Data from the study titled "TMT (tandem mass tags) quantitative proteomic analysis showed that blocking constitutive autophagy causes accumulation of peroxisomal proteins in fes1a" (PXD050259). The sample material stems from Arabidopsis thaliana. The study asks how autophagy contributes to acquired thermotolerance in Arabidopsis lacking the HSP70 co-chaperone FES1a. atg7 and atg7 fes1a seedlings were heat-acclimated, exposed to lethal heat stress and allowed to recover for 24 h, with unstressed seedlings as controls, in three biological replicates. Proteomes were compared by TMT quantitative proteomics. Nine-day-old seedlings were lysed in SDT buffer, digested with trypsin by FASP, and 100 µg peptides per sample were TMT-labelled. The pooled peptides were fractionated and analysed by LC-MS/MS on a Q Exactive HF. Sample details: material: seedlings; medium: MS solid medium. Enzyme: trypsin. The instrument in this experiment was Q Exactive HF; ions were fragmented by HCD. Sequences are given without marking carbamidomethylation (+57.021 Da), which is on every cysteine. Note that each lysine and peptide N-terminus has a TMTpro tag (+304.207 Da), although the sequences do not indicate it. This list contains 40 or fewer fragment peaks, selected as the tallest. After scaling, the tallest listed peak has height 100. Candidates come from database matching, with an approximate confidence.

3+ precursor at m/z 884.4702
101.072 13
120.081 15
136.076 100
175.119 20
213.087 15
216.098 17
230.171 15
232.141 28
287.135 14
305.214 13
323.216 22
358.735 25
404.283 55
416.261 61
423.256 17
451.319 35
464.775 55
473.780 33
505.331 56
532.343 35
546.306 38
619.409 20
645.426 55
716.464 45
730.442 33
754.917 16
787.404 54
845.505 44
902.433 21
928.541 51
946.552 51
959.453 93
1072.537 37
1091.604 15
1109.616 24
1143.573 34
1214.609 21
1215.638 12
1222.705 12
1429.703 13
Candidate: VQLAETYLSQAALGDANADAIGR
Certainty: 99%
Mods: only the fixed ones; Formula: C108[13C]7H188N30[15N]2O39; Calculated mass: 2650.3887 Da; Matched intensity: 69%; Bond coverage: 17 of 22; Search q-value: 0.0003; Neutral mass: 2650.389 Da; Order taken from the database: S9-Q10, A16-D19, A20-I21
Peaks accounted for:
101.072 13 Imm-Q
120.081 15 none
136.076 100 Imm-Y
175.119 20 y1
213.087 15 none
216.098 17 int(SQ)
230.171 15 none
232.141 28 y2
287.135 14 int(SQA)
305.214 13 intact tag
323.216 22 none
358.735 25 none
404.283 55 b1
416.261 61 y4
423.256 17 none
451.319 35 none
464.775 55 none
473.780 33 none
505.331 56 none
532.343 35 b2
546.306 38 none
619.409 20 none
645.426 55 b3
716.464 45 b4
730.442 33 none
754.917 16 none
787.404 54 y8
845.505 44 b5
902.433 21 y9
928.541 51 b6-H2O
946.552 51 b6
959.453 93 y10
1072.537 37 y11
1091.604 15 b7-H2O
1109.616 24 b7
1143.573 34 y12
1214.609 21 y13
1215.638 12 none
1222.705 12 b8
1429.703 13 y15